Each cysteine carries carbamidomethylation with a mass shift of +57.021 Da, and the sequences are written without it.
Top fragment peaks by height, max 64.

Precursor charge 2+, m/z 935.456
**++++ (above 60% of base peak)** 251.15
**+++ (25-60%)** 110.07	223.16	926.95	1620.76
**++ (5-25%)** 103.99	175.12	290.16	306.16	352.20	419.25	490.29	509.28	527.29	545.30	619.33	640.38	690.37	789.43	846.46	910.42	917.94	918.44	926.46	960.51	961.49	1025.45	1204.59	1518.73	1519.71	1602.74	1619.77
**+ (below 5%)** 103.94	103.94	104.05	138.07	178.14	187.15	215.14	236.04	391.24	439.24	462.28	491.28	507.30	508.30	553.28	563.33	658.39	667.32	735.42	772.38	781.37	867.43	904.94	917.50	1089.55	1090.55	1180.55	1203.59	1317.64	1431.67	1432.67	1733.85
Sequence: HLTSNNNENGVAEAIMR
Assignment confidence: 0.99
Elemental formula: C75H124N26O28S | Monoisotopic mass: 1868.8799 Da | Explained intensity: 73% | From protein: Cof-type HAD-IIB family hydrolase (CKN69_07005, A0A2R8A337) | Protein positions: 267-283 | Organism: Carnobacterium divergens | Measured neutral mass: 1868.897 Da
Identified fragments: [(110.07, "imm(H)"), (175.12, "y1"), (187.15, "internal LT-CO"), (215.14, "internal LT"), (223.16, "a2"), (251.15, "b2"), (306.16, "y2"), (352.20, "b3"), (419.25, "y3"), (439.24, "b4"), (490.29, "y4"), (553.28, "b5"), (619.33, "y5"), (667.32, "b6"), (690.37, "y6"), (781.37, "b7"), (846.46, "y8"), (910.42, "b8"), (926.46, "p-H2O++"), (926.95, "p-NH3++"), (960.51, "y9"), (1089.55, "y10"), (1180.55, "b11"), (1203.59, "y11"), (1204.59, "y11 isotope"), (1317.64, "y12"), (1431.67, "y13"), (1432.67, "y13 isotope"), (1518.73, "y14"), (1602.74, "y15-NH3"), (1619.77, "y15"), (1620.76, "y15 isotope")]

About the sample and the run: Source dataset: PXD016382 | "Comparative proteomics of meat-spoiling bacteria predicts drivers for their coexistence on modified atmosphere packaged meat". Sample details: material: bacterial cells; medium: meat simulation medium; time: exponential growth phase. Enzymatic digestion was performed using trypsin. Peptides were fragmented with HCD and the spectra were recorded on Q Exactive HF-X.